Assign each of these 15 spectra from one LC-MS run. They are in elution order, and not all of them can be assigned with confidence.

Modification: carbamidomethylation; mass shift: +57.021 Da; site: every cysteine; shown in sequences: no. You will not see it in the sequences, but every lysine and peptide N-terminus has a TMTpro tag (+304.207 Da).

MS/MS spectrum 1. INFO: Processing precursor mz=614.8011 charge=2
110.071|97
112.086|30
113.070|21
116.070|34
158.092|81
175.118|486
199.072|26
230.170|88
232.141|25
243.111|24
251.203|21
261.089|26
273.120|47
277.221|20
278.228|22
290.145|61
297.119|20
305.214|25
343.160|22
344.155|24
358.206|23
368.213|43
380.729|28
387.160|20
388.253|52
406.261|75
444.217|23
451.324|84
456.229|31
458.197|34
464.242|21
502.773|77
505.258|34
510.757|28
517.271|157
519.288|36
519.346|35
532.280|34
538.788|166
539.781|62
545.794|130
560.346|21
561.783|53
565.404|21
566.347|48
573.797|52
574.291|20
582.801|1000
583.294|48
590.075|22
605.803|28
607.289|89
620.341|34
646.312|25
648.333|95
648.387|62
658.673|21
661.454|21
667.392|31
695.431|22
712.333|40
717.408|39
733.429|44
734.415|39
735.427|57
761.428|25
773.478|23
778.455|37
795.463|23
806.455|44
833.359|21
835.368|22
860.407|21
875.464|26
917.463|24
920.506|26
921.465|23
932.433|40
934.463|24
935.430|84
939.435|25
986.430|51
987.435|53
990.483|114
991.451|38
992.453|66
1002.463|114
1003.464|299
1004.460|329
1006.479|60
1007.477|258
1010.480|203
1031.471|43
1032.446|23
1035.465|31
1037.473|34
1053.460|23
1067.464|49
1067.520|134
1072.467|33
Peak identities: 175.118 y1; 290.145 y2; 517.271 y4; 646.312 y5; 583.294 b2; 712.333 b3; 158.092 y1-NH3; 273.120 y2-NH3; 387.160 y3-NH3; 519.288 b2-CH4SO; 648.333 b3-CH4SO; 875.464 b5-CH4SO; 990.483 b6-CH4SO; 582.801 p-CH4SO²⁺; 112.086 immonium R-NH3; 305.214 tag ion
ID: M[Oxidation]MELNDR, probability 0.50; or MM[Oxidation]ELNDR, probability 0.40
Same sequence; the site is what is uncertain.

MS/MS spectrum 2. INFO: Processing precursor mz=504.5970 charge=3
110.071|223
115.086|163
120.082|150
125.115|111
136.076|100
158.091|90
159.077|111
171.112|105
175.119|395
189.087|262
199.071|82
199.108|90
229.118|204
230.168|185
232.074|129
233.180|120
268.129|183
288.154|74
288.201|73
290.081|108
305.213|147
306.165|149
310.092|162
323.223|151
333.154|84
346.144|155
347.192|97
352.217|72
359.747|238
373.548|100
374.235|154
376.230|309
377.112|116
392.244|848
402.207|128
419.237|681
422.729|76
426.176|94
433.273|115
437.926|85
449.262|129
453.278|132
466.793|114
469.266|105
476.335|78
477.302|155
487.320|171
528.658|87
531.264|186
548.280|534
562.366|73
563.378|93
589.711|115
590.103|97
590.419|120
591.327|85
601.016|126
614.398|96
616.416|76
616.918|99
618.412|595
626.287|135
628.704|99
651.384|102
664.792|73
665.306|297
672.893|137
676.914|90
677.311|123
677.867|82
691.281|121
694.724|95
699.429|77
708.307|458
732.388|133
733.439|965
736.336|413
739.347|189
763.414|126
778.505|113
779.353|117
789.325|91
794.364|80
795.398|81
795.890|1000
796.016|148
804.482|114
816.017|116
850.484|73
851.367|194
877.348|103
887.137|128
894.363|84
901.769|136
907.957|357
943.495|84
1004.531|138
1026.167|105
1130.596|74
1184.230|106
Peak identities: 175.119 y1; 419.237 y3; 548.280 y4; 708.307 y5; 779.353 y6; 894.363 y7; 392.244 b1; 618.412 b3; 733.439 b4; 804.482 b5; 158.091 y1-NH3; 402.207 y3-NH3; 691.281 y5-NH3; 346.144 y5-NH3²⁺; 877.348 y7-NH3; 487.320 b2-H2O; 590.419 a3; 377.112 internal-CES; 305.213 tag ion
ID: SLLDACESR[Deamidated]R, probability 0.90
Monoisotopic mass: 1510.7734 Da

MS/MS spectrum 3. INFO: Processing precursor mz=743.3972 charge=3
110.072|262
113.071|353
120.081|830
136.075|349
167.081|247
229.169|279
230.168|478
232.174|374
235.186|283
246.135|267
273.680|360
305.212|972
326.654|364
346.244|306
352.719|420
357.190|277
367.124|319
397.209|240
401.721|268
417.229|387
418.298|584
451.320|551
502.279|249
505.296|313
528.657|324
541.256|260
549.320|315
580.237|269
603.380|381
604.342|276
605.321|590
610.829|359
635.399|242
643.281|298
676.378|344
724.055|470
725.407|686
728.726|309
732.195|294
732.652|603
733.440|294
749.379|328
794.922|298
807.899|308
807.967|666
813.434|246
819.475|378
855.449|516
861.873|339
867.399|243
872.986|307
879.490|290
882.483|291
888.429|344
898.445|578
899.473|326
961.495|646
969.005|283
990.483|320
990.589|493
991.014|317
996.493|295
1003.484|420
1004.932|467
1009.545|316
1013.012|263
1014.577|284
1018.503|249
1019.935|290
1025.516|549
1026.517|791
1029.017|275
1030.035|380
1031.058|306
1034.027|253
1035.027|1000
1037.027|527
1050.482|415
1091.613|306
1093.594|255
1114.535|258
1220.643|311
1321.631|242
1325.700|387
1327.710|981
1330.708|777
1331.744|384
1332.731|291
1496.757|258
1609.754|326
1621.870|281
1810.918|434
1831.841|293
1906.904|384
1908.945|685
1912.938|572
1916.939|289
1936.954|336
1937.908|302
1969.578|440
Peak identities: 451.320 y1; 1091.613 y7; 1220.643 y8; 610.829 y8²⁺; 1496.757 y10; 1810.918 y13; 418.298 b1; 603.380 b3; 879.490 b5; 352.719 y3-NH3²⁺; 819.475 y4-NH3; 120.081 immonium F; 305.212 tag ion
ID: LGQEFEET[Dehydrated]TADNRK, probability 0.15; or LGQEFEETT[Dehydrated]ADNRK, probability 0.15; or LGQEFEETTAD[Dehydrated]NRK, probability 0.05; or something unlisted, probability 0.65
Same sequence; the site is what is uncertain.

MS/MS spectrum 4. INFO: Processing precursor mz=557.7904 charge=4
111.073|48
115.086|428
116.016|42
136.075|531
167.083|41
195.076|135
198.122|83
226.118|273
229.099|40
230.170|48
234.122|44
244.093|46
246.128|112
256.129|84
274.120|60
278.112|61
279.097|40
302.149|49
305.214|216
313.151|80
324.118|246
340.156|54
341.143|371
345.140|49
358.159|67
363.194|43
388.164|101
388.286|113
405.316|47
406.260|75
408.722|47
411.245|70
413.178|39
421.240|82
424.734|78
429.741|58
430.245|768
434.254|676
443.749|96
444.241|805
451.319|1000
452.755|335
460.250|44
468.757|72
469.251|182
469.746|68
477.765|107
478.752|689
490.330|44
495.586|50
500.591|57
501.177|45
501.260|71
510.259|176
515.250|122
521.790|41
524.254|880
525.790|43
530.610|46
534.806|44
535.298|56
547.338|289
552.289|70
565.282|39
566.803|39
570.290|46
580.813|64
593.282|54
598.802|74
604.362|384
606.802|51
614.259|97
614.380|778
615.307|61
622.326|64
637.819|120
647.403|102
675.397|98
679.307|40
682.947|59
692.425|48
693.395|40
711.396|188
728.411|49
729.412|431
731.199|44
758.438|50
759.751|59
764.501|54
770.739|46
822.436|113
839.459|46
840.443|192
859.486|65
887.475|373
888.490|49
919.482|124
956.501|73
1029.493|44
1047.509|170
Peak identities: 451.319 y1; 614.380 y2; 729.412 y3; 477.765 y5²⁺; 434.254 b1; 547.338 b2; 604.362 b3; 675.397 b4; 758.438 b5; 887.475 b6; 1047.509 b7; 711.396 y3-H2O; 839.459 y4-H2O; 840.443 y4-NH3; 468.757 y5-H2O²⁺; 469.251 y5-NH3²⁺; 525.790 y6-H2O²⁺; 1029.493 b7-H2O; 406.260 a1; 647.403 a4; 859.486 a6; 341.143 internal-PQD; 388.164 internal-CIN; 136.075 immonium Y; 305.214 tag ion
ID: ELGAT[Dehydrated]ECINPQDYK, probability 0.60; or ELGATE[Dehydrated]CINPQDYK, probability 0.30
Same sequence; the site is what is uncertain.

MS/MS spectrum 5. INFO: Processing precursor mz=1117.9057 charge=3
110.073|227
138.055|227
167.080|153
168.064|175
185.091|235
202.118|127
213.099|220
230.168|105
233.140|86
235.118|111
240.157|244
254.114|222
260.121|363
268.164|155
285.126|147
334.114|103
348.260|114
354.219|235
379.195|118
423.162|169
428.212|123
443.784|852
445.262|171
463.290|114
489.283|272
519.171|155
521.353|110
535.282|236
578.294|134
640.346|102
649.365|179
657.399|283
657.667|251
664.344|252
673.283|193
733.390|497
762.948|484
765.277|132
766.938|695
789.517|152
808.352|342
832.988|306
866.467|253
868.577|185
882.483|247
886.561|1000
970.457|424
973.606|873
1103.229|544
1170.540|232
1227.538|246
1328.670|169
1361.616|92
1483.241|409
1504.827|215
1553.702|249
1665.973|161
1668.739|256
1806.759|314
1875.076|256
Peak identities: 789.517 y5; 886.561 y6; 443.784 y6²⁺; 973.606 y7; 1170.540 b7; 1227.538 b8; 1668.739 b13-H2O; 268.164 internal-PGL; 379.195 internal-SPPP; 519.171 internal-EEME; 535.282 internal-PPPSGV
ID: EAFEEMEGTSPSSPPPSGVRSPPGLAK isolated at M+2, probability 0.30; or LFMEVCRNCSAVLCCRMAPLQK, probability 0.05; or something unlisted, probability 0.65
Another sequence also explains some of the peaks.

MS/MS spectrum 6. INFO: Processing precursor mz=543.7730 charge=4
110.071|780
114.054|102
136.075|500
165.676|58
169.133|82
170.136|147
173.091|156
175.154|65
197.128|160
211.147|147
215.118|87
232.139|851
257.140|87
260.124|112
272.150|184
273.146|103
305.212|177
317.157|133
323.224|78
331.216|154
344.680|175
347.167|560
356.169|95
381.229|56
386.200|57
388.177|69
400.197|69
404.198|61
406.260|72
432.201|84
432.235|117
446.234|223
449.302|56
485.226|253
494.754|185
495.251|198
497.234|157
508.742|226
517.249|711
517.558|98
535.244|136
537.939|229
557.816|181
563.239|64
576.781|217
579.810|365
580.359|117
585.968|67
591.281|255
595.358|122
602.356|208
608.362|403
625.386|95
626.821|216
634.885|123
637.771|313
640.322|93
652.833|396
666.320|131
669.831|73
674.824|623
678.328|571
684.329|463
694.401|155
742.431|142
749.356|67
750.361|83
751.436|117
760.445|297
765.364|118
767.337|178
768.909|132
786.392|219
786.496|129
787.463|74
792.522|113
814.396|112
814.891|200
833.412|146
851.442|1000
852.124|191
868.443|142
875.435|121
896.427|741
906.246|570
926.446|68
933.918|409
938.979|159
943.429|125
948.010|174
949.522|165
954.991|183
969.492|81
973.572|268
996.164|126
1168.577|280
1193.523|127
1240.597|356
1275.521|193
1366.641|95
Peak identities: 232.139 y2; 347.167 y3; 446.234 y4; 272.150 y5²⁺; 678.328 b3; 749.356 b4; 896.427 b5; 517.249 b6²⁺; 640.322 b8²⁺; 1366.641 b9; 765.364 b10²⁺; 814.891 b11²⁺; 215.118 y2-NH3; 875.435 y8-NH3; 674.824 b9-H2O²⁺; 406.260 a1; 356.169 internal-AFH; 432.201 internal-FHF; 497.234 internal-FVSY; 110.071 immonium H; 136.075 immonium Y; 305.212 tag ion; 750.361 b4+i
ID: EEDAFHFVSYVPVN[Deamidated]GR isolated at M+1, probability 0.90
Monoisotopic mass: 2170.0656 Da

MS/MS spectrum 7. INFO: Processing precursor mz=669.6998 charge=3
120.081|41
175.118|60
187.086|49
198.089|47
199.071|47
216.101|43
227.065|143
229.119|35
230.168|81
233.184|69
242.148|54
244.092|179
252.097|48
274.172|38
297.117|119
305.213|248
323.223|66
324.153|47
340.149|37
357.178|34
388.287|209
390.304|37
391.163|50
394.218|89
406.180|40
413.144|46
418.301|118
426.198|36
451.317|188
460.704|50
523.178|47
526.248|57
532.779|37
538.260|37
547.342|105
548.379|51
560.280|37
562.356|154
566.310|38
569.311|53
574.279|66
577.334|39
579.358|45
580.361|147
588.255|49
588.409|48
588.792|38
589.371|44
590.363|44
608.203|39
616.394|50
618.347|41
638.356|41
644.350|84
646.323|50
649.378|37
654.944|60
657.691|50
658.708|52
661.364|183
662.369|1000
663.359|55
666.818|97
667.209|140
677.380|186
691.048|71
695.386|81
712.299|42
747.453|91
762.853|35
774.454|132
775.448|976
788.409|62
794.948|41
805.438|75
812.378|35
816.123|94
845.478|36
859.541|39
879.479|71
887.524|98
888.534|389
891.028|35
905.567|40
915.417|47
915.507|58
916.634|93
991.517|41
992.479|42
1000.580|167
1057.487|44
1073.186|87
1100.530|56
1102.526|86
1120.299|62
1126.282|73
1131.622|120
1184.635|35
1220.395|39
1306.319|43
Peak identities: -
ID: no peptide assigned

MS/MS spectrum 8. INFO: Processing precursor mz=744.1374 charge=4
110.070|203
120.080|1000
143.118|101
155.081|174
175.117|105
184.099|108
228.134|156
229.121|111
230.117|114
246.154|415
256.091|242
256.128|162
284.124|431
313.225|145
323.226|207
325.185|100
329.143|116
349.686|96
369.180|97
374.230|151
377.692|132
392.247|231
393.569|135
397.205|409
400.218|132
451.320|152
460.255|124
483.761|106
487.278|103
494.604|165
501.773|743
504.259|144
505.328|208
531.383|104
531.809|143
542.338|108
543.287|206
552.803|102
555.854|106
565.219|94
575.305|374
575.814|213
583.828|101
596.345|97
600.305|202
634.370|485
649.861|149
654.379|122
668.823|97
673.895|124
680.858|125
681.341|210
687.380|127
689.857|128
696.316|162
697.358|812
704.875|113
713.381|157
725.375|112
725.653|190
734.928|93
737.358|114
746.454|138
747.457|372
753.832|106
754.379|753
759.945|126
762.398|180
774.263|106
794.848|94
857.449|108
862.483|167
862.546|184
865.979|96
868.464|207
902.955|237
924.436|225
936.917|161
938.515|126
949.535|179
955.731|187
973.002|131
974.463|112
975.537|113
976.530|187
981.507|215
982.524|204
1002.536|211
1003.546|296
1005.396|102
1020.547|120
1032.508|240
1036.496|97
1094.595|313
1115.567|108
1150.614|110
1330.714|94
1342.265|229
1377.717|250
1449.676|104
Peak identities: 175.117 y1; 246.154 y2; 543.287 y5; 600.305 y6; 697.358 y7; 754.379 y8; 377.692 y8²⁺; 981.507 y11; 1094.595 y12; 1377.717 y15; 902.955 y20²⁺; 392.247 b1; 505.328 b2; 634.370 b3; 747.457 b4; 862.483 b5; 1020.547 b7; 737.358 y8-NH3; 369.180 y8-NH3²⁺; 1002.536 b7-H2O; 228.134 internal-VGA; 284.124 internal-PGE; 325.185 internal-GLGP; 329.143 internal-GAEA; 397.205 internal-PGEL; 120.080 immonium F; 1003.546 b7-H2O+i
ID: SIELDGTFVGAEAPGELGGLGPGPAEAR isolated at M+2, probability 0.99
Monoisotopic mass: 2970.5259 Da

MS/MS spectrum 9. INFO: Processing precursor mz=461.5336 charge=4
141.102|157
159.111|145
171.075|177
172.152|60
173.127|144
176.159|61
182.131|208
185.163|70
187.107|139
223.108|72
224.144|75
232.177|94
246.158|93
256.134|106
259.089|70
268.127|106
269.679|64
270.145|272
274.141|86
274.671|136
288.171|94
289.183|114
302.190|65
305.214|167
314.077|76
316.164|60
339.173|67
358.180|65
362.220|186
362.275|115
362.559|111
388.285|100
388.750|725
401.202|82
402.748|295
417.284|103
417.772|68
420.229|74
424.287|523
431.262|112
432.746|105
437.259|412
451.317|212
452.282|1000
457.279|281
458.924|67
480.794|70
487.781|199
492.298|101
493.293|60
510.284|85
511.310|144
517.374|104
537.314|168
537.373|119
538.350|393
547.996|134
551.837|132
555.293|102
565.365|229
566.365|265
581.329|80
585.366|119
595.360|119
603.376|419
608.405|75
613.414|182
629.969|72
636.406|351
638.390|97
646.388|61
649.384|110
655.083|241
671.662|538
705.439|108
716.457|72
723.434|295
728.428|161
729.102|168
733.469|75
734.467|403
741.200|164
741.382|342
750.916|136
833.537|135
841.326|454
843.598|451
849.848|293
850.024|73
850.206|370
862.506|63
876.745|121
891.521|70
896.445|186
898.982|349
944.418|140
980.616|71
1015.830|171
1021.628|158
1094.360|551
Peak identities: 451.317 y1; 538.350 y2; 269.679 y2²⁺; 734.467 y4; 833.537 y5; 1021.628 y7; 511.310 y7²⁺; 452.282 b1; 565.365 b2; 636.406 b3; 723.434 b4; 603.376 y3-H2O; 302.190 y3-H2O²⁺; 716.457 y4-H2O; 551.837 y8-H2O²⁺; 595.360 y9-H2O²⁺; 891.521 b6-H2O; 424.287 a1; 537.373 a2; 608.405 a3; 457.279 p-NH3⁴⁺; 274.141 internal-SVS; 305.214 tag ion
ID: FLASVSTVLT[Dehydrated]SK, probability 0.90
Monoisotopic mass: 1842.1112 Da

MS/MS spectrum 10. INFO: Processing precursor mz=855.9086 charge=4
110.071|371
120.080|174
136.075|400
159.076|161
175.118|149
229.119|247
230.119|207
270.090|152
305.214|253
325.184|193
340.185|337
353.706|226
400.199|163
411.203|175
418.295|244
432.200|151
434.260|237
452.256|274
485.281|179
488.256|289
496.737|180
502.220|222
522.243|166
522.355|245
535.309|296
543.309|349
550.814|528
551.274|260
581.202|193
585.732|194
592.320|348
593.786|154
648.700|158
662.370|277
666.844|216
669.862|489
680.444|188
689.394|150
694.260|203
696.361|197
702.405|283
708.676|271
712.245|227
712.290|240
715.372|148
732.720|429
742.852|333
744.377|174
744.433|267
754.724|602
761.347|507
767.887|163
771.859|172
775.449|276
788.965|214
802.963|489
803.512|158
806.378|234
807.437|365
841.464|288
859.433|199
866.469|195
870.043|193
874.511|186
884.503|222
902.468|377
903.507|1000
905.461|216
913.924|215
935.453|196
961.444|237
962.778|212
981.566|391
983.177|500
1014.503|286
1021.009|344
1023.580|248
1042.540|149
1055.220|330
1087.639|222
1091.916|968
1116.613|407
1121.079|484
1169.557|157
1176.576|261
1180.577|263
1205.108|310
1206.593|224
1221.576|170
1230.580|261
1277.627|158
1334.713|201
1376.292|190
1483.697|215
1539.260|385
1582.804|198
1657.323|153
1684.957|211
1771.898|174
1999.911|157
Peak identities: 175.118 y1; 488.256 y4; 961.444 y8; 434.260 b1; 662.370 b3; 775.449 b4; 903.507 b5; 1483.697 b9; 136.075 immonium Y; 305.214 tag ion
ID: EEVLQYCQEMYPELQITNVMEANQR isolated at M+1, probability 0.80; or something unlisted, probability 0.20

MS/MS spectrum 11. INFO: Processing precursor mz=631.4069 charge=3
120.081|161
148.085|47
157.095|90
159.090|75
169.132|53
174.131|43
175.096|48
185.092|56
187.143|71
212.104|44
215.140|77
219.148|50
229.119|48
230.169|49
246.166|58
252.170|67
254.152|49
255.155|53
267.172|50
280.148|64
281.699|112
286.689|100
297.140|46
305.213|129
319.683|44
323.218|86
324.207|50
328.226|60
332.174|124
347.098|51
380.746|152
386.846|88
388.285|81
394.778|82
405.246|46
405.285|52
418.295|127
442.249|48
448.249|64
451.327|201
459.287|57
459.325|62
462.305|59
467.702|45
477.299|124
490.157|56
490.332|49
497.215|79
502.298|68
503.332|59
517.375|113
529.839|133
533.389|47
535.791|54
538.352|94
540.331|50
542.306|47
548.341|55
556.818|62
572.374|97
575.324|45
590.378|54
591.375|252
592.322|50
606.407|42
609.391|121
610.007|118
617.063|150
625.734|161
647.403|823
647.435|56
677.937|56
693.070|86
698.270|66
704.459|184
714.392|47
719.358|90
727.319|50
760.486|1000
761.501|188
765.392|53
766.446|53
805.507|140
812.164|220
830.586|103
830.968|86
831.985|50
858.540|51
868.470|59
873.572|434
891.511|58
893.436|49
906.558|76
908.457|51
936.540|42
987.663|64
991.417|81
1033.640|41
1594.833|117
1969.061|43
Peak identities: -
ID: no peptide assigned

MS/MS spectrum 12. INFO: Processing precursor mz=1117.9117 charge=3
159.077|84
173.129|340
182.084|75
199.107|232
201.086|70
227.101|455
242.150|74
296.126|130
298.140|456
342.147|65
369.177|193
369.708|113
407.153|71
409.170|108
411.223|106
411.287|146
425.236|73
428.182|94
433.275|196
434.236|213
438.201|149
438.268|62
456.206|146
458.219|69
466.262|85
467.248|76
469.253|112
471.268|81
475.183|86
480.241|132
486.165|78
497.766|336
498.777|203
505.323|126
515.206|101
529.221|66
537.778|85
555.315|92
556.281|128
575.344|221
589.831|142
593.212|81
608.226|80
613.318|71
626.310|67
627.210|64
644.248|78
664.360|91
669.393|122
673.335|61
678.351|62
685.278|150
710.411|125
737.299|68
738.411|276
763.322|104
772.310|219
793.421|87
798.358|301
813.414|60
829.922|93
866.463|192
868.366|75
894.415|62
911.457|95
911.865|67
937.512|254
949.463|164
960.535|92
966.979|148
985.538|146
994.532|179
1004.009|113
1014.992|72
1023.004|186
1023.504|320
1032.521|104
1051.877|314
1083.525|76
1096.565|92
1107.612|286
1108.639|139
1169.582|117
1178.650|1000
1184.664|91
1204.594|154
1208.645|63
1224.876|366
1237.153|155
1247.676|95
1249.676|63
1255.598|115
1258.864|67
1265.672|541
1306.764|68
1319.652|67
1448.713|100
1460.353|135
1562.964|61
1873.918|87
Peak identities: 182.084 y1; 433.275 b1; 575.344 b3; 738.411 b4; 866.463 b5; 937.512 b6; 994.532 b7; 1107.612 b8; 1178.650 b9; 1265.672 b10; 1247.676 b10-H2O; 710.411 a4; 242.150 internal-AGL; 298.140 internal-PEA; 369.177 internal-PEAA; 411.223 internal-ALEP; 456.206 internal-PEAAS; 685.278 internal-PENSEQ
ID: QAAYQAGLASPENSEQLIIALEPEAASIY, probability 0.90
Monoisotopic mass: 3350.7207 Da

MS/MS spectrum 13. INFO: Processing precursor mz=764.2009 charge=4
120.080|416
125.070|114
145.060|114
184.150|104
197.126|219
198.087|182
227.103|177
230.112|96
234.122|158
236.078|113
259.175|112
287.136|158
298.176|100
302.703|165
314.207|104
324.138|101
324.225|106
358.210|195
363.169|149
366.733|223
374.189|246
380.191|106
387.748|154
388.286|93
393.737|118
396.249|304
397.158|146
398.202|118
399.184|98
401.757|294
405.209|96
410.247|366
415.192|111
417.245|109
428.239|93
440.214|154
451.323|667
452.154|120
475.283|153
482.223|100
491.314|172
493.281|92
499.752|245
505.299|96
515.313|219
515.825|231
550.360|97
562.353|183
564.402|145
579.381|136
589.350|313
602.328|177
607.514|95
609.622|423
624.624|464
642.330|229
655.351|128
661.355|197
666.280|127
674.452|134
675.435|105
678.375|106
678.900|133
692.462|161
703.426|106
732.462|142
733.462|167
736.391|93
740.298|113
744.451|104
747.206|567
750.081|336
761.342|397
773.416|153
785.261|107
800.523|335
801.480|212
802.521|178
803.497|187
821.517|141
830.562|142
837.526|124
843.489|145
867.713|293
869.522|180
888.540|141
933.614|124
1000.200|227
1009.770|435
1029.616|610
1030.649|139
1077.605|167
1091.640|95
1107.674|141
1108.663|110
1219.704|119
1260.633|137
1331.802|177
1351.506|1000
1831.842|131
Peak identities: 451.323 y1; 564.402 y2; 692.462 y3; 1107.674 y7; 491.314 b2; 732.462 b4; 1029.616 b7; 674.452 y3-H2O; 675.435 y3-NH3; 803.497 y4-NH3; 1331.802 y9-NH3; 1108.663 y17-H2O²⁺; 801.480 b5-H2O; 120.080 immonium F; 733.462 b4+i
ID: SVLQSPLFSQILSLQTSVQQLK isolated at M+1, probability 0.90
Monoisotopic mass: 3051.7829 Da

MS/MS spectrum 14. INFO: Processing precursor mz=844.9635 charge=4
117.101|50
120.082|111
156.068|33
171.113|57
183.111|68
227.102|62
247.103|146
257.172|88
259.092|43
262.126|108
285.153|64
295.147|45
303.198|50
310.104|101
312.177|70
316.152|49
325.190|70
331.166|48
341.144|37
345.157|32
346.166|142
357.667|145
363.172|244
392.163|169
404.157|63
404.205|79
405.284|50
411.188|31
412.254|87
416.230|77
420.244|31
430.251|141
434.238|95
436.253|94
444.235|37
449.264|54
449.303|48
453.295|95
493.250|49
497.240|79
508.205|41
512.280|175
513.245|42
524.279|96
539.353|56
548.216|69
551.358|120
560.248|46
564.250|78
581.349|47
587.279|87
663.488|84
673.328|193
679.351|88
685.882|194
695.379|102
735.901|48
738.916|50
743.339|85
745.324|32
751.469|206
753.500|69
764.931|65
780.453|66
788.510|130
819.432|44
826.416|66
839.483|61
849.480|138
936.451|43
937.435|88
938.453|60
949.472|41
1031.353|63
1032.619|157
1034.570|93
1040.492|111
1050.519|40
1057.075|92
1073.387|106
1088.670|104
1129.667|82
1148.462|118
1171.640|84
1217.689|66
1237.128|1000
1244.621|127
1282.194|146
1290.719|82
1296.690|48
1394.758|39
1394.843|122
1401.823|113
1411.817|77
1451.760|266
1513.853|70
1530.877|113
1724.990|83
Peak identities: 312.177 y2; 581.349 y5; 780.453 y7; 1129.667 y10; 764.931 y14²⁺; 436.253 b1; 679.351 b3; 936.451 b5; 295.147 y2-NH3; 1034.570 y19-NH3²⁺
ID: MNEEQIAAVCLAVLQALSVLHAQGVIHR isolated at M+2, probability 0.30; or something unlisted, probability 0.70

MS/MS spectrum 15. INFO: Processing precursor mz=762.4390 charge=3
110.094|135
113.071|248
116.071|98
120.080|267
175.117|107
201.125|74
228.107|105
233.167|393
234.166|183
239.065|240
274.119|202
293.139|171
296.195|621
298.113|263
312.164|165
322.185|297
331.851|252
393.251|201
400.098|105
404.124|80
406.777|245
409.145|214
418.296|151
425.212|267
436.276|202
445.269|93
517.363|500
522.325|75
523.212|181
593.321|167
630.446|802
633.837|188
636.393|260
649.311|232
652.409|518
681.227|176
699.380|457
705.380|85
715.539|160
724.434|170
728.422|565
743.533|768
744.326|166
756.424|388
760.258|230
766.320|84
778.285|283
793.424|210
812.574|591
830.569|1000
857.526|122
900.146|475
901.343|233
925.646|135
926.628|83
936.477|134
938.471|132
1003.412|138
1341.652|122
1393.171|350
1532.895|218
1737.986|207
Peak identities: 175.117 y1; 322.185 y2; 1341.652 y10; 418.296 b1; 517.363 b2; 630.446 b3; 743.533 b4; 830.569 b5; 715.539 a4; 756.424 p-NH3³⁺; 120.080 immonium F
ID: LVLISIIYENNCLIFR isolated at M+1, probability 0.99
Monoisotopic mass: 2283.2986 Da

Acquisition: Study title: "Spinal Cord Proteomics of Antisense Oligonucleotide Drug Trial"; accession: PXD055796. Source organism: Homo sapiens. The sample: run type: fraction series; material: spinal cord tissue; extract: high-pH reversed-phase peptide fraction; fraction: 62. Cleavage enzyme: trypsin. The fragmentation method was HCD, and the measurements were made on Orbitrap Astral.